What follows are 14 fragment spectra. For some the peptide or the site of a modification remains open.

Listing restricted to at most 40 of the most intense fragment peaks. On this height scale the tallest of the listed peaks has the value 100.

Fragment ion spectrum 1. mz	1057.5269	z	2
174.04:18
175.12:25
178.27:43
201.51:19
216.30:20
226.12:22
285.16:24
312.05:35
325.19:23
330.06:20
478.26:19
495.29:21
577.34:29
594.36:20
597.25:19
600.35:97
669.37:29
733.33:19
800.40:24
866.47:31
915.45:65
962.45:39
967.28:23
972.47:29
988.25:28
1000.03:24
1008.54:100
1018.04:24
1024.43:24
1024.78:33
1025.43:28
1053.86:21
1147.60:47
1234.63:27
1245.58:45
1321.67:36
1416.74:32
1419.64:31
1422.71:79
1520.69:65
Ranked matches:
1) AVNPLVTSSPIHMS[+79.9663]PLQSR (confidence 0.99)
What each peak is: [(175.12, "y1"), (285.16, "b3"), (325.19, "internal NPL"), (478.26, "b5-NH3"), (495.29, "b5"), (577.34, "b6-NH3"), (594.36, "b6"), (600.35, "y5"), (669.37, "y6-H3PO4"), (800.40, "y7-H3PO4"), (866.47, "y16-H3PO4(2+)"), (915.45, "y16(2+)"), (972.47, "y17(2+)"), (1008.54, "prec-H3PO4(2+)"), (1147.60, "y10-H3PO4"), (1234.63, "y11-H3PO4"), (1245.58, "y10"), (1321.67, "y12-H3PO4"), (1416.74, "b14-H3PO4"), (1419.64, "y12"), (1422.71, "y13-H3PO4"), (1520.69, "y13")]

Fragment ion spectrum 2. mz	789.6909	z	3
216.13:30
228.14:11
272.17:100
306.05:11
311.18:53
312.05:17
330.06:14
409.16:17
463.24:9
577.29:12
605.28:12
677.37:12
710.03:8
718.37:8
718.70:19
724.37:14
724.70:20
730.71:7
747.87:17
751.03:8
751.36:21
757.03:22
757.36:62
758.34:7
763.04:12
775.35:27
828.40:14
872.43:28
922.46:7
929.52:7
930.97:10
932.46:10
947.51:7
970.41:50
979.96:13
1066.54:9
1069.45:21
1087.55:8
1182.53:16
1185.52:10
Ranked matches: no confident match

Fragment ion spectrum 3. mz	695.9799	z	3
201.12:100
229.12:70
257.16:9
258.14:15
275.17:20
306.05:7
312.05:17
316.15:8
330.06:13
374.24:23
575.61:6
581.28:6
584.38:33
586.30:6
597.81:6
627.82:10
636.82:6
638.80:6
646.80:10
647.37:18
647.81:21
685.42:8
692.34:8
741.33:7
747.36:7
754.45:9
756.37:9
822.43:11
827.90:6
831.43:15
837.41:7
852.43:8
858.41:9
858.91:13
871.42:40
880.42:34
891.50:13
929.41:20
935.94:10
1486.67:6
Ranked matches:
1) VESGSQQTS[+79.9663]IHS[+79.9663]TPIVQK (confidence 0.75)
2) VESGSQQTS[+79.9663]IHST[+79.9663]PIVQK (confidence 0.15)
3) VESGSQQT[+79.9663]SIHS[+79.9663]TPIVQK (confidence 0.05)
These differ only in where the modification sits.
What each peak is for the first candidate: [(201.12, "a2"), (229.12, "b2"), (257.16, "y2-H2O"), (258.14, "y2-NH3"), (275.17, "y2"), (316.15, "b3"), (374.24, "y3"), (584.38, "y5"), (586.30, "y10-H3PO4(2+)"), (636.82, "y11-H3PO4(2+)"), (685.42, "y6"), (741.33, "y12-NH3(2+)"), (754.45, "y7-H3PO4"), (852.43, "y7"), (880.42, "y16-H3PO4(2+)"), (891.50, "y8-H3PO4"), (929.41, "y16(2+)")]

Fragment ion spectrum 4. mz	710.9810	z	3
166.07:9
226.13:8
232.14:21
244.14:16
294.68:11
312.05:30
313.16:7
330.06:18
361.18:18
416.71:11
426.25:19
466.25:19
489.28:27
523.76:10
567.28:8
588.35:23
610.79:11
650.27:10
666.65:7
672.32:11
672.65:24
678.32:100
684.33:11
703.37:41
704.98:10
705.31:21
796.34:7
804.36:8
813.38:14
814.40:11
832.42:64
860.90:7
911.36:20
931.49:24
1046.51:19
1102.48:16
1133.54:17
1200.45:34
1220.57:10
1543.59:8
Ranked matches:
1) RSS[+79.9663]IGSQDSSDVEDVKEGR (confidence 0.65)
2) RS[+79.9663]SIGSQDSSDVEDVKEGR (confidence 0.30)
These differ only in where the modification sits.
What each peak is for the first candidate: [(226.13, "b2-H2O"), (232.14, "y2"), (244.14, "b2"), (294.68, "y5(2+)"), (313.16, "b3-H3PO4"), (361.18, "y3"), (416.71, "y7(2+)"), (426.25, "b4-H3PO4"), (466.25, "y8(2+)"), (489.28, "y4"), (523.76, "y9(2+)"), (567.28, "y10(2+)"), (588.35, "y5"), (610.79, "y11(2+)"), (650.27, "b12(2+)"), (678.32, "prec-H3PO4(3+)"), (703.37, "y6"), (704.98, "prec-H2O(3+)"), (705.31, "prec-NH3(3+)"), (796.34, "b7"), (804.36, "y15(2+)"), (813.38, "b8-H3PO4"), (814.40, "y7-H2O"), (832.42, "y7"), (860.90, "y16(2+)"), (911.36, "b8"), (931.49, "y8"), (1046.51, "y9"), (1102.48, "b11-H3PO4"), (1133.54, "y10"), (1200.45, "b11"), (1220.57, "y11"), (1543.59, "b14")]

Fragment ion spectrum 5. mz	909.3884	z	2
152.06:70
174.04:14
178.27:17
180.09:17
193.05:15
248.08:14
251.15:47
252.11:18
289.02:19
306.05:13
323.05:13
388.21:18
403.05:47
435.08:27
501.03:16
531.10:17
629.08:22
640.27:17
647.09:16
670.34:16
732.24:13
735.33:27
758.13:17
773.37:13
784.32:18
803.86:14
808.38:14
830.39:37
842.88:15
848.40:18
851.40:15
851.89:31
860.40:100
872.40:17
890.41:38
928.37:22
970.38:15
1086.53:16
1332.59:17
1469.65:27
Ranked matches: not identified

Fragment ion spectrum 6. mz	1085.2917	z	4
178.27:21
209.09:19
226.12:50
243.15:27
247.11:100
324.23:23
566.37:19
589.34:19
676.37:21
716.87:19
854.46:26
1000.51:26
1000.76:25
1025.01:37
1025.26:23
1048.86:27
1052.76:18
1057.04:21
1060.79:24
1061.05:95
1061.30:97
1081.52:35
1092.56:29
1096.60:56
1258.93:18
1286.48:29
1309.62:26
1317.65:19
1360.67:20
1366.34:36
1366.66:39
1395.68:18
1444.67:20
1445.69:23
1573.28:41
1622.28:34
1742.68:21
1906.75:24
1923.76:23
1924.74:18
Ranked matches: no confident match

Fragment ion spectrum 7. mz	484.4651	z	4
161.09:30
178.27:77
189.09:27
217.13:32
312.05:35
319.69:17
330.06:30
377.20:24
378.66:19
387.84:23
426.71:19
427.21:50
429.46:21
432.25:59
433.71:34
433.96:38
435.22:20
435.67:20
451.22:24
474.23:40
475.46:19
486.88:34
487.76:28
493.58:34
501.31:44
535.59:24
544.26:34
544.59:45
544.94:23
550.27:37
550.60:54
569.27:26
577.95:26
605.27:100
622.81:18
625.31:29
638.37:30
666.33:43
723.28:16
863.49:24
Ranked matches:
1) STS[+79.9663]TFSDHEPQHTKPR (confidence 0.65)
2) STST[+79.9663]FSDHEPQHTKPR (confidence 0.15)
3) S[+79.9663]TSTFSDHEPQHTKPR (confidence 0.10)
4) ST[+79.9663]STFSDHEPQHTKPR (confidence 0.05)
These differ only in where the modification sits.
What each peak is for the first candidate: [(161.09, "a2"), (189.09, "b2"), (319.69, "y5(2+)"), (377.20, "y9(3+)"), (432.25, "y7(2+)"), (487.76, "y8-H2O(2+)"), (493.58, "y12(3+)"), (501.31, "y4"), (622.81, "y10(2+)"), (638.37, "y5"), (666.33, "y11(2+)"), (863.49, "y7")]

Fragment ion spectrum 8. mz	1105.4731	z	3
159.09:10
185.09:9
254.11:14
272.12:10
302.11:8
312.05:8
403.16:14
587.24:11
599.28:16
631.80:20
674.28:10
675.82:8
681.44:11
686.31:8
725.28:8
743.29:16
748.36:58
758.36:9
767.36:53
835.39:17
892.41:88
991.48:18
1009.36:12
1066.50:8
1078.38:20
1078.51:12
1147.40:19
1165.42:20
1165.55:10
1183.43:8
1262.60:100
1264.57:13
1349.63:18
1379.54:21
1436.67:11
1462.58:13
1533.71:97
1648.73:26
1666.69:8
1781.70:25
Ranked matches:
1) HNFGMSS[+79.9663]PASSPVTWDPSSPSSVGSPTSGSGSR (confidence 0.95)
What each peak is: [(159.09, "imm W"), (185.09, "internal SP"), (254.11, "internal SSP-H2O"), (272.12, "internal SSP"), (302.11, "internal WD"), (403.16, "internal TWD"), (587.24, "b5"), (599.28, "internal PVTWD"), (631.80, "y14(2+)"), (674.28, "b6"), (743.29, "b7-H3PO4"), (748.36, "y8"), (758.36, "y17-H2O(2+)"), (767.36, "y17(2+)"), (835.39, "y9"), (892.41, "y10"), (991.48, "y11"), (1009.36, "b9"), (1066.50, "y22(2+)"), (1078.38, "b10-H2O"), (1078.51, "y12"), (1165.42, "b11-H2O"), (1165.55, "y13"), (1183.43, "b11"), (1262.60, "y14"), (1349.63, "y15"), (1379.54, "b13"), (1436.67, "y16"), (1462.58, "b14-H2O"), (1533.71, "y17"), (1648.73, "y18"), (1666.69, "b15"), (1781.70, "b16")]

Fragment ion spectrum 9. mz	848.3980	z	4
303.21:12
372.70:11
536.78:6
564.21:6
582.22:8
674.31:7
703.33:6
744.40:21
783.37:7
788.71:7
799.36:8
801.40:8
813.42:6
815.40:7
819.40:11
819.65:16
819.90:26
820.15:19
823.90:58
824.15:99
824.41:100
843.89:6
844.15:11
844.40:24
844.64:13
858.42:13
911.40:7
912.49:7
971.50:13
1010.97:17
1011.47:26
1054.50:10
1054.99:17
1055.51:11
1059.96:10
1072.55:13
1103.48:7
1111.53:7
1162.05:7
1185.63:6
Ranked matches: unassigned

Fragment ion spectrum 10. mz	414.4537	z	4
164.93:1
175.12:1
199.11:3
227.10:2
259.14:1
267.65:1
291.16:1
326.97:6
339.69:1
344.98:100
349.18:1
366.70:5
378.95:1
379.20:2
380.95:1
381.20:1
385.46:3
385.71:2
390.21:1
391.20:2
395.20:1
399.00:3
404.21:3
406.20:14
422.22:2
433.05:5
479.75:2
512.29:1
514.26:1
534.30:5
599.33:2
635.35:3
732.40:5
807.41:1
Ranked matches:
1) RKGSTS[+79.9663]PEPTKGSSR (confidence 0.95)
What each peak is: [(175.12, "y1"), (259.14, "y5-NH3(2+)"), (267.65, "y5(2+)"), (349.18, "y3"), (366.70, "y7(2+)"), (406.20, "y4"), (422.22, "y8-H2O(2+)"), (479.75, "y9(2+)"), (512.29, "b5-H2O"), (514.26, "y10-H3PO4(2+)"), (534.30, "y5"), (599.33, "b6-H3PO4"), (635.35, "y6"), (732.40, "y7")]

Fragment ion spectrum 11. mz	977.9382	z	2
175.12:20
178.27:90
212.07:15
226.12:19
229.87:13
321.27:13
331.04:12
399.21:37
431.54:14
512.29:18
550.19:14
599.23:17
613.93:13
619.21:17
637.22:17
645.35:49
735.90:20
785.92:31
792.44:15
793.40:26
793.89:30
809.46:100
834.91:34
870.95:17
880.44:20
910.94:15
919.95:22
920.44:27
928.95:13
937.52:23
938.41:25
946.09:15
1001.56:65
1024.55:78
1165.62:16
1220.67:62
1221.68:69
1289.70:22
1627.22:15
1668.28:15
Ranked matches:
1) STT[+79.9663]PTS[+79.9663]PVSQPSIISHR (confidence 0.80)
2) S[+79.9663]TTPTS[+79.9663]PVSQPSIISHR (confidence 0.10)
3) ST[+79.9663]TPTS[+79.9663]PVSQPSIISHR (confidence 0.05)
These differ only in where the modification sits.
What each peak is for the first candidate: [(175.12, "y1"), (226.12, "internal QP"), (399.21, "y3"), (512.29, "y4"), (550.19, "b5-H2O"), (637.22, "b6-H3PO4"), (645.35, "y12-H3PO4(2+)"), (792.44, "y7-NH3"), (793.40, "y14(2+)"), (793.89, "y14(2+) iso1"), (809.46, "y7"), (834.91, "y15-H3PO4(2+)"), (928.95, "prec-H3PO4(2+)"), (937.52, "y8"), (1024.55, "y9"), (1220.67, "y11"), (1221.68, "y11 iso1"), (1289.70, "y12-H3PO4")]

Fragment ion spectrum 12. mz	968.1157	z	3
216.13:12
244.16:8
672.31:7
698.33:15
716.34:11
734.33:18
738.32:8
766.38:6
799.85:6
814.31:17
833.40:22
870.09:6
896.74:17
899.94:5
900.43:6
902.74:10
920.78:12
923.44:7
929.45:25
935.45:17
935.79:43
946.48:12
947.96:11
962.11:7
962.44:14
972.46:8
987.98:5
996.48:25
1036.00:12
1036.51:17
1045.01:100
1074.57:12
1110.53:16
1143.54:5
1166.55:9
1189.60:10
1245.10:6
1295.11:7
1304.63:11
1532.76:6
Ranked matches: no peptide assigned

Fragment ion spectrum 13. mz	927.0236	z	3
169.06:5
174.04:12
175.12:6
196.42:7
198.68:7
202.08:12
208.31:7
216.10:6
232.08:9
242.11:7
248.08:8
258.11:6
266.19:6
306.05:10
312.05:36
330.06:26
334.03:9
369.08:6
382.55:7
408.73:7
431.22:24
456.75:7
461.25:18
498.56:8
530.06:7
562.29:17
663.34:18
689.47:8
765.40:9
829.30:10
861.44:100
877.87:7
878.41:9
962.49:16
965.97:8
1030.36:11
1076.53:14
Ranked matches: unidentified

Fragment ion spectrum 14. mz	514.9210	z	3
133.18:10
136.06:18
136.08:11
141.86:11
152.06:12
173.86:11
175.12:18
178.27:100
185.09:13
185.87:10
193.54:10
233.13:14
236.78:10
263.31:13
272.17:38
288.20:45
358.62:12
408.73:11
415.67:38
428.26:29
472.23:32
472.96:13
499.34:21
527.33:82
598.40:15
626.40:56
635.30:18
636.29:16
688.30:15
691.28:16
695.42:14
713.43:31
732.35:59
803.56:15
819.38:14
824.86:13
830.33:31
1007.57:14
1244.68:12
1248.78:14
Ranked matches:
1) RASLVVSPYMS[+79.9663]PR (confidence 0.99)
What each peak is: [(136.08, "imm Y"), (175.12, "y1"), (185.09, "internal SP"), (272.17, "y2"), (415.67, "y6(2+)"), (428.26, "b4"), (472.23, "y4-H3PO4"), (499.34, "a5"), (527.33, "b5"), (598.40, "a6"), (626.40, "b6"), (635.30, "y5-H3PO4"), (636.29, "b11(2+)"), (695.42, "b7-H2O"), (713.43, "b7"), (732.35, "y6-H3PO4"), (819.38, "y7-H3PO4"), (830.33, "y6")]

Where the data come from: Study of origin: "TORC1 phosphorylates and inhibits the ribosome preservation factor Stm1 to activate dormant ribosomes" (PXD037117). Organisms in this study: Saccharomyces cerevisiae and Homo sapiens. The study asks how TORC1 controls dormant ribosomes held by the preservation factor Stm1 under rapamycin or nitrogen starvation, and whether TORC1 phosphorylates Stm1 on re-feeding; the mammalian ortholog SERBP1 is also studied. Acquisition was done on Orbitrap Fusion Lumos.